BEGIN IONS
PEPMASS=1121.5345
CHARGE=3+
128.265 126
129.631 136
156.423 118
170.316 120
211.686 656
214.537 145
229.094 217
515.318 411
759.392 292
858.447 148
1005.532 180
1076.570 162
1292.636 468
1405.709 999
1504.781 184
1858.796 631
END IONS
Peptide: SAIANAEHNYEMDANNLVISQ(deam)AFVDEGPTLK
Match probability: 0.85
Other possibilities: something else (confidence 0.15)
Modifications: deamidation on Q21 | Matched intensity: 74% | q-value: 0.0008 | Taxon: Bacillus subtilis
Labelled peaks:
229.094,int. NN
515.318,y5
759.392,y7
858.447,y8
1005.532,y9
1076.570,y10
1292.636,y12
1405.709,y13
1504.781,y14
1858.796,b17

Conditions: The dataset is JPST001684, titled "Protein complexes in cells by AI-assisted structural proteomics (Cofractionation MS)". Organism(s): Bacillus subtilis subsp. subtilis str. 168. Recorded for this sample: strain: 168. Digestion protease: trypsin. Instrument: Q Exactive.